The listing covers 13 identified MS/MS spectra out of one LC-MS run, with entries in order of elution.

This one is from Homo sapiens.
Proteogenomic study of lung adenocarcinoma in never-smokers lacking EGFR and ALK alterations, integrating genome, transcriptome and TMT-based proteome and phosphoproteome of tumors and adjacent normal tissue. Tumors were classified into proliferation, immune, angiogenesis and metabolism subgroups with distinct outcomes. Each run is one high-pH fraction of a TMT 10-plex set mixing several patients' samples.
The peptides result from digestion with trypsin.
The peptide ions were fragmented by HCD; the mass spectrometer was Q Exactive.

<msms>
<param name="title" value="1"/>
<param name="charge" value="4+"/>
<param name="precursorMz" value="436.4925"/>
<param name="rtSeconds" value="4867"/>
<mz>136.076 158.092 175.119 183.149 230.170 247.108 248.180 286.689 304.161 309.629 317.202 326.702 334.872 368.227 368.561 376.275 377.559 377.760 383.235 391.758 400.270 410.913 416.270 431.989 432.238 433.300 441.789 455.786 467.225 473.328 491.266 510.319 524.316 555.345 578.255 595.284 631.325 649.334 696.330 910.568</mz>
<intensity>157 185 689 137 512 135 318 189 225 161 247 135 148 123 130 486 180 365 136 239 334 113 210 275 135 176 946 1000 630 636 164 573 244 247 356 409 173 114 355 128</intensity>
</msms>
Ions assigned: 175.119 (y1 +R) | 304.161 (y2 +E) | 467.225 (y3 +Y) | 595.284 (y4 +Q) | 696.330 (y5 +T) | 317.202 (b1 +[TMT6plex]-S) | 416.270 (b2 +V) | 286.689 (b3^2 +R) | 391.758 (b5^2 +PL) | 910.568 (b6 +Q) | 455.786 (b6^2) | 524.316 (b7^2 +H) | 158.092 (y1-NH3) | 578.255 (y4-NH3) | 555.345 (b3-NH3) | 326.702 (b4-NH3^2) | 431.989 (parent-H2O^4) | 432.238 (parent-NH3^4) | 136.076 (immonium Y) | 230.170 (whole tag)
Candidates, best first:
1. [TMT6plex]-SVRPLQHTQYER, probability 99%

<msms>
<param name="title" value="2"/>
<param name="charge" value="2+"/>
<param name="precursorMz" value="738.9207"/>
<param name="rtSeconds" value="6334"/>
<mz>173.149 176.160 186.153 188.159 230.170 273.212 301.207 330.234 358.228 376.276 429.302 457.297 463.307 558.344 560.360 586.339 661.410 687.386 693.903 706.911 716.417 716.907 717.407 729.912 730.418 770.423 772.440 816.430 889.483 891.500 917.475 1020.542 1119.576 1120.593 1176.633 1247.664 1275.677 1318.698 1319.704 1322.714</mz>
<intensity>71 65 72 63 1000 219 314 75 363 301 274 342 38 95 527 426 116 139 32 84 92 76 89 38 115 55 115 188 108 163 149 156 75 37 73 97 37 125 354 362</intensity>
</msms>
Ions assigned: 376.276 (y1 +K[TMT6plex]) | 463.307 (y2 +S) | 560.360 (y3 +P) | 661.410 (y4 +T) | 891.500 (y6 +TT[Formyl]) | 1020.542 (y7 +E) | 1176.633 (y9 +GV) | 301.207 (b1 +[TMT6plex]-A) | 358.228 (b2 +G) | 457.297 (b3 +V) | 586.339 (b4 +E) | 687.386 (b5 +T) | 816.430 (b6 +T[Formyl]) | 917.475 (b7 +T) | 772.440 (y5-H2O) | 273.212 (a1) | 330.234 (a2) | 429.302 (a3) | 558.344 (a4) | 889.483 (a7) | 729.912 (parent-H2O^2) | 230.170 (whole tag)
Candidates, best first:
1. [TMT6plex]-AGVETT[Formyl]TPSK[TMT6plex], probability 90%

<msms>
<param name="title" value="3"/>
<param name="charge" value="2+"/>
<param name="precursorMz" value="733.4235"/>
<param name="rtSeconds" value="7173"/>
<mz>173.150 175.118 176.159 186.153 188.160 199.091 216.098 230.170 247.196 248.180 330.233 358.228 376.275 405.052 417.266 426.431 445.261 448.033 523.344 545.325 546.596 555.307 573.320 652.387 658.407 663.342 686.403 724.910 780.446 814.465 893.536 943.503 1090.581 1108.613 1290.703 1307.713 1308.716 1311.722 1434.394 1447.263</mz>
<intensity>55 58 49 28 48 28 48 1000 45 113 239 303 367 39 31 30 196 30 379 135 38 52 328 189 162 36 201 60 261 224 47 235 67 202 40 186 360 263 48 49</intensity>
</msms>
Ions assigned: 376.275 (y1 +K[TMT6plex]) | 523.344 (y2 +F) | 652.387 (y3 +E) | 780.446 (y4 +Q) | 893.536 (y5 +I) | 1108.613 (y7 +SQ) | 358.228 (b1 +[TMT6plex]-Q) | 445.261 (b2 +S) | 573.320 (b3 +Q) | 686.403 (b4 +I) | 814.465 (b5 +Q) | 943.503 (b6 +E) | 1090.581 (b7 +F) | 555.307 (b3-H2O) | 330.233 (a1) | 417.266 (a2) | 545.325 (a3) | 658.407 (a4) | 724.910 (parent-NH3^2) | 216.098 (internal SQ) | 230.170 (whole tag)
Candidates, best first:
1. [TMT6plex]-QSQIQEFK[TMT6plex], probability 99%

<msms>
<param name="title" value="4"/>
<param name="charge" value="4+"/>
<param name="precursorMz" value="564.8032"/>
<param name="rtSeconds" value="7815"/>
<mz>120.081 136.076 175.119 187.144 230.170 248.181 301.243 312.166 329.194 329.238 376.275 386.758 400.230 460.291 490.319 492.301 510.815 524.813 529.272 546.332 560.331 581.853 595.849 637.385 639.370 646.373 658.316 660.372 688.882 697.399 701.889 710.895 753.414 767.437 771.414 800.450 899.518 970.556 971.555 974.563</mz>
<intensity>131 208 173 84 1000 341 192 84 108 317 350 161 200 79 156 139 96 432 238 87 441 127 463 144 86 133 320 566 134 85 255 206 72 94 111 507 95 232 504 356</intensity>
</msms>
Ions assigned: 175.119 (y1 +R) | 386.758 (b3^2 +[TMT6plex]-QGK[TMT6plex]) | 460.291 (b4^2 +F) | 524.813 (b5^2 +E) | 560.331 (b6^2 +A) | 595.849 (b7^2 +A) | 660.372 (b8^2 +E) | 710.895 (b9^2 +T) | 767.437 (b10^2 +L) | 329.194 (y3-CH4SO) | 400.230 (y4-CH4SO) | 529.272 (y5-CH4SO) | 658.316 (y6-CH4SO) | 701.889 (b9-H2O^2) | 120.081 (immonium F) | 230.170 (whole tag)
Candidates, best first:
1. [TMT6plex]-QGK[TMT6plex]FEAAETLEEAAM[Oxidation]R isolated at M+1, probability 90%

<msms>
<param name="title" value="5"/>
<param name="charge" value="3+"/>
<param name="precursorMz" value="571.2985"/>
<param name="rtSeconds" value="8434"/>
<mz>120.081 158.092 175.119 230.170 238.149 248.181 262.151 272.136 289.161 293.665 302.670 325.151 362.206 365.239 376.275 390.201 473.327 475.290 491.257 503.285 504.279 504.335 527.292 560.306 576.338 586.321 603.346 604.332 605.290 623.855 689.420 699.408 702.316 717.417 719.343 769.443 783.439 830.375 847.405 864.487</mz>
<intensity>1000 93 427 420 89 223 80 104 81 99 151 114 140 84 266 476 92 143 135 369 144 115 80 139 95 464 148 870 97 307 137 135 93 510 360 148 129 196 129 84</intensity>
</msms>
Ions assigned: 175.119 (y1 +R) | 289.161 (y2 +N) | 491.257 (y4 +TT) | 719.343 (y6 +NN) | 847.405 (y7 +Q) | 390.201 (b1 +[TMT6plex]-C[Carbamidomethyl]) | 503.285 (b2 +I) | 604.332 (b3 +T) | 717.417 (b4 +L) | 864.487 (b5 +F) | 158.092 (y1-NH3) | 272.136 (y2-NH3) | 702.316 (y6-NH3) | 830.375 (y7-NH3) | 586.321 (b3-H2O) | 699.408 (b4-H2O) | 362.206 (a1) | 475.290 (a2) | 576.338 (a3) | 689.420 (a4) | 120.081 (immonium F) | 230.170 (whole tag)
Candidates, best first:
1. [TMT6plex]-C[Carbamidomethyl]ITLFQNNTTNR isolated at M+1, probability 99%

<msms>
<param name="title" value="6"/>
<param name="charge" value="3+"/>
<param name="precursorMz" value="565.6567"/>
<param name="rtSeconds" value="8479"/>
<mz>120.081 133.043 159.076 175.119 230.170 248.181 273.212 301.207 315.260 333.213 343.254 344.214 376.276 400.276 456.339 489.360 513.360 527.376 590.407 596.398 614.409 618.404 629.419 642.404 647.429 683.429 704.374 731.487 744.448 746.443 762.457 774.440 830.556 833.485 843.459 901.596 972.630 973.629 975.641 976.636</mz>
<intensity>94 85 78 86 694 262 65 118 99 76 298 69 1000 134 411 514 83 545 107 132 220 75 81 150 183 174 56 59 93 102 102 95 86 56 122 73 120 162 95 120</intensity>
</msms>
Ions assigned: 376.276 (y1 +K[TMT6plex]) | 489.360 (y2 +L) | 590.407 (y3 +T) | 647.429 (y4 +G) | 762.457 (y5 +D) | 343.254 (b1 +[TMT6plex]-L) | 456.339 (b2 +L) | 527.376 (b3 +A) | 614.409 (b4 +S) | 774.440 (b5 +C[Carbamidomethyl]) | 629.419 (y4-H2O) | 744.448 (y5-H2O) | 596.398 (b4-H2O) | 843.459 (b6-H2O) | 315.260 (a1) | 746.443 (a5) | 159.076 (internal AS) | 133.043 (immonium C(cam)) | 230.170 (whole tag)
Candidates, best first:
1. [TMT6plex]-LLASC[Carbamidomethyl]SADGTLK[TMT6plex] isolated at M+1, probability 99%

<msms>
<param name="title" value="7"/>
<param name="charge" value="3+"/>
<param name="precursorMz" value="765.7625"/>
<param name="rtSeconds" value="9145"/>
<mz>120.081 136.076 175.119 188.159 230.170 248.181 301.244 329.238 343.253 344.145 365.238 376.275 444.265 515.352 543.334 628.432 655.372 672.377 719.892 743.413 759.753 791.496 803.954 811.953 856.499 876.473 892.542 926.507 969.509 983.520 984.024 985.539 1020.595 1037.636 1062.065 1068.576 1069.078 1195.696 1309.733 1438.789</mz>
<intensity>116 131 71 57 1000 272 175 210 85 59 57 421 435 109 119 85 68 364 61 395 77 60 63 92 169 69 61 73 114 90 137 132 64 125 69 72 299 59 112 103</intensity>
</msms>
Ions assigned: 376.275 (y1 +K[TMT6plex]) | 1037.636 (y7) | 1195.696 (y9 +SA) | 1309.733 (y10 +N) | 655.372 (y10^2) | 1438.789 (y11 +E) | 719.892 (y11^2) | 811.953 (y13^2 +AL) | 876.473 (y14^2 +E) | 983.520 (y16^2 +DV) | 329.238 (b1 +[TMT6plex]-V) | 444.265 (b2 +D) | 543.334 (b3 +V) | 672.377 (b4 +E) | 743.413 (b5 +A) | 856.499 (b6 +L) | 985.539 (b7 +E) | 515.352 (y2-NH3) | 628.432 (y3-NH3) | 791.496 (y4-NH3) | 892.542 (y5-NH3) | 1020.595 (y7-NH3) | 301.244 (a1) | 759.753 (parent-NH3^3) | 344.145 (internal DVE) | 136.076 (immonium Y) | 230.170 (whole tag) | 984.024 (y16^2 13C)
Candidates, best first:
1. [TMT6plex]-VDVEALENSAGATYIRK[TMT6plex] isolated at M+1, probability 99%

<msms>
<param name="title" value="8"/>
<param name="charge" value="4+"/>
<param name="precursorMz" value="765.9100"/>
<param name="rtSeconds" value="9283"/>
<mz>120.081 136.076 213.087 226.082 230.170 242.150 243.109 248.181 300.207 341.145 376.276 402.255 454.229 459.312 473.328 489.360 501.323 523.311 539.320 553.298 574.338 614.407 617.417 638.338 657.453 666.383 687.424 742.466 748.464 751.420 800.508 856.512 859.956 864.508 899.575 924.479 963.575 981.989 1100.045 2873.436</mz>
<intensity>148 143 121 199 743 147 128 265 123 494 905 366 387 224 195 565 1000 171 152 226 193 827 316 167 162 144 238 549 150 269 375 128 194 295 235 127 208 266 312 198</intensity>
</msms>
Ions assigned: 376.276 (y1 +K[TMT6plex]) | 489.360 (y2 +L) | 617.417 (y3 +Q) | 748.464 (y4 +M) | 859.956 (y12^2) | 924.479 (y13^2 +E) | 981.989 (y14^2 +D) | 402.255 (b2 +[TMT6plex]-AT) | 501.323 (b3 +V) | 614.407 (b4 +L) | 742.466 (b5 +Q) | 856.512 (b6 +N) | 1100.045 (b17^2) | 473.328 (a3) | 242.150 (internal LQ) | 243.109 (internal QN) | 230.170 (whole tag)
Candidates, best first:
1. [TMT6plex]-ATVLQNQLDESQQERNDLMQLK[TMT6plex] isolated at M+1, probability 99%

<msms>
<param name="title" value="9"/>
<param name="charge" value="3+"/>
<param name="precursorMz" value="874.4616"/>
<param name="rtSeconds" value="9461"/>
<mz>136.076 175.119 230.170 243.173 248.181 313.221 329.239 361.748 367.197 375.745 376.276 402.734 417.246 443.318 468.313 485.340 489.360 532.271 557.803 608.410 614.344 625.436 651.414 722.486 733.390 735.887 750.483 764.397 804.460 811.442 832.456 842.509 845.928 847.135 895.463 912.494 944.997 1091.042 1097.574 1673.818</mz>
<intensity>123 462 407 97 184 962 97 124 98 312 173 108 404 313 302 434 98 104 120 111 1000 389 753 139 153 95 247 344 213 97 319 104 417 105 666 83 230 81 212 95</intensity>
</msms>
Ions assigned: 175.119 (y1 +R) | 417.246 (y3 +LE) | 532.271 (y4 +D) | 557.803 (y9^2) | 614.344 (y10^2 +I) | 735.887 (y13^2 +GAD) | 764.397 (y14^2 +G) | 845.928 (y15^2 +Y) | 895.463 (y16^2 +V) | 944.997 (y17^2 +V) | 329.239 (b1 +[TMT6plex]-V) | 485.340 (b2 +R) | 243.173 (b2^2) | 733.390 (b4 +PC[Trioxidation]) | 367.197 (b4^2) | 832.456 (b5 +V) | 912.494 (y7-NH3) | 1097.574 (y9-NH3) | 1673.818 (y15-NH3) | 468.313 (b2-NH3) | 804.460 (a5) | 136.076 (immonium Y) | 230.170 (whole tag)
Candidates, best first:
1. [TMT6plex]-VRPC[Trioxidation]VVYGGADIGQQIRDLER, probability 90%

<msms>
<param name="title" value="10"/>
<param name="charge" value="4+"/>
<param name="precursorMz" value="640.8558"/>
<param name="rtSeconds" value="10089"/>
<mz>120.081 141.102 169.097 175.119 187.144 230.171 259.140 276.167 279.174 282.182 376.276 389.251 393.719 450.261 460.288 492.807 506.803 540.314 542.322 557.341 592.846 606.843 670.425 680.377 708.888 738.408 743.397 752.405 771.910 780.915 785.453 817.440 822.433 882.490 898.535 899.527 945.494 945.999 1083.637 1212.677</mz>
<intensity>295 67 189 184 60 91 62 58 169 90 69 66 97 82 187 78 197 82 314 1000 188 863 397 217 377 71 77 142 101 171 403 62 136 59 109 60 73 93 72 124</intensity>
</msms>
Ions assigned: 175.119 (y1 +R) | 276.167 (y2 +T) | 389.251 (y3 +L) | 460.288 (y4 +A) | 557.341 (y5 +P) | 279.174 (y5^2) | 670.425 (y6 +L) | 785.453 (y7 +D) | 898.535 (y8 +L) | 393.719 (b5^2) | 450.261 (b6^2 +L) | 506.803 (b7^2 +L) | 1083.637 (b8 +A) | 542.322 (b8^2) | 1212.677 (b9 +E) | 606.843 (b9^2) | 680.377 (b10^2 +F) | 708.888 (b11^2 +G) | 752.405 (b12^2 +S) | 780.915 (b13^2 +G) | 945.494 (b16^2 +TLD) | 259.140 (y2-NH3) | 540.314 (y5-NH3) | 882.490 (b6-NH3) | 743.397 (b12-H2O^2) | 771.910 (b13-H2O^2) | 822.433 (b14-H2O^2) | 141.102 (internal PA-CO) | 169.097 (internal PA) | 282.182 (internal LPA) | 120.081 (immonium F) | 230.171 (whole tag) | 945.999 (b16^2 13C)
Candidates, best first:
1. [TMT6plex]-AAREELLAEFGSGTLDLPALTR isolated at M+1, probability 99%

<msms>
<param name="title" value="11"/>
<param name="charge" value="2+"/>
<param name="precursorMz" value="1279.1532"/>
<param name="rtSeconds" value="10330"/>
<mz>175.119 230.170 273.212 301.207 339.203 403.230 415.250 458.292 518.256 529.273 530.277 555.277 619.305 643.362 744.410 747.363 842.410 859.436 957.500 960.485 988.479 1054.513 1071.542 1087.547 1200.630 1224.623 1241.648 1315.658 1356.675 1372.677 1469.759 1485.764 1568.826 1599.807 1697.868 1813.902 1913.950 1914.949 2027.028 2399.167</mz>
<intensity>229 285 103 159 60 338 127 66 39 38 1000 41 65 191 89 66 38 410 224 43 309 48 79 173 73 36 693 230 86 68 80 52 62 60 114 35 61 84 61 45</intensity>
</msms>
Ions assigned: 175.119 (y1 +R) | 403.230 (y3 +VE) | 518.256 (y4 +D) | 619.305 (y5 +T) | 747.363 (y6 +Q) | 957.500 (y8 +PI) | 1071.542 (y9 +N) | 1241.648 (y11 +GL) | 1356.675 (y12 +D) | 1469.759 (y13 +L) | 1568.826 (y14 +V) | 1697.868 (y15 +E) | 1913.950 (y17 +TD) | 2027.028 (y18 +I) | 301.207 (b1 +[TMT6plex]-A) | 415.250 (b2 +N) | 530.277 (b3 +D) | 643.362 (b4 +I) | 744.410 (b5 +T) | 859.436 (b6 +D) | 988.479 (b7 +E) | 1087.547 (b8 +V) | 1200.630 (b9 +L) | 1315.658 (b10 +D) | 1372.677 (b11 +G) | 1485.764 (b12 +L) | 1599.807 (b13 +N) | 1054.513 (y9-NH3) | 1224.623 (y11-NH3) | 842.410 (b6-NH3) | 273.212 (a1) | 960.485 (a7) | 339.203 (internal PIQ) | 555.277 (internal PIQTD) | 230.170 (whole tag) | 1914.949 (y17 13C)
Candidates, best first:
1. [TMT6plex]-ANDITDEVLDGLNPIQTDVER isolated at M+1, probability 99%

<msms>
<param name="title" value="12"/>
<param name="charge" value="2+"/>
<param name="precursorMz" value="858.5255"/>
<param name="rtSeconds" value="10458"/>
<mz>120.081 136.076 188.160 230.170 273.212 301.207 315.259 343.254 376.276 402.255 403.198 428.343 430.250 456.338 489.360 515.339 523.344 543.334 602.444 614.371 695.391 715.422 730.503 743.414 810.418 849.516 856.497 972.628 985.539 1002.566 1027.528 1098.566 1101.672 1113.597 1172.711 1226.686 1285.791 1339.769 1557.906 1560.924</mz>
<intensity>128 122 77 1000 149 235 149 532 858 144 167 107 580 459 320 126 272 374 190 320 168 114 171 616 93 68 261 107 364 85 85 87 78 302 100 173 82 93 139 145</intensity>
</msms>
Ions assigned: 376.276 (y1 +K[TMT6plex]) | 489.360 (y2 +I) | 602.444 (y3 +L) | 730.503 (y4 +Q) | 972.628 (y6 +LE) | 1101.672 (y7 +E) | 1172.711 (y8 +A) | 1285.791 (y9 +L) | 301.207 (b1 +[TMT6plex]-A) | 430.250 (b2 +E) | 543.334 (b3 +L) | 614.371 (b4 +A) | 743.414 (b5 +E) | 856.497 (b6 +L) | 985.539 (b7 +E) | 1113.597 (b8 +Q) | 1226.686 (b9 +L) | 1339.769 (b10 +I) | 273.212 (a1) | 402.255 (a2) | 515.339 (a3) | 715.422 (a5) | 849.516 (parent-NH3^2) | 230.170 (whole tag)
Candidates, best first:
1. [TMT6plex]-AELAELEQLIK[TMT6plex] isolated at M+1, probability 99%

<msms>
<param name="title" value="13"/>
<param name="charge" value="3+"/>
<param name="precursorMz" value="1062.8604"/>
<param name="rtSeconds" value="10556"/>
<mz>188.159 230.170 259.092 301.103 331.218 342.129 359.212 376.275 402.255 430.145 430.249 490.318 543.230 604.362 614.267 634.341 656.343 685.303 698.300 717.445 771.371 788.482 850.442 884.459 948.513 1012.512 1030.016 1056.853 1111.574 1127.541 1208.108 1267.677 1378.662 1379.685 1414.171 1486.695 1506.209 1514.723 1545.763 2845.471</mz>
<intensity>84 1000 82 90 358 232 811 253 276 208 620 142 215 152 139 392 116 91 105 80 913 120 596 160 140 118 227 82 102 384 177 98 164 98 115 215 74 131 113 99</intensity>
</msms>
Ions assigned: 376.275 (y1 +K[TMT6plex]) | 490.318 (y2 +N) | 604.362 (y3 +N) | 717.445 (y4 +L) | 788.482 (y5 +A) | 948.513 (y6 +C[Carbamidomethyl]) | 1111.574 (y7 +Y) | 1267.677 (y8 +R) | 634.341 (y8^2) | 850.442 (y12^2) | 1030.016 (y15^2 +LMD) | 1208.108 (y18^2 +IQD) | 1378.662 (y21^2 +PED) | 1414.171 (y22^2 +A) | 359.212 (b1 +[TMT6plex]-E) | 430.249 (b2 +A) | 656.343 (b4 +PE) | 771.371 (b5 +D) | 884.459 (b6 +I) | 1012.512 (b7 +Q) | 1127.541 (b8 +D) | 1486.695 (b11 +LMD) | 331.218 (a1) | 402.255 (a2) | 1056.853 (parent-NH3^3) | 342.129 (internal PED) | 698.300 (internal PEDIQD) | 230.170 (whole tag)
Candidates, best first:
1. [TMT6plex]-EAPEDIQDLMDIFGDRYC[Carbamidomethyl]ALNNK[TMT6plex] isolated at M+1, probability 99%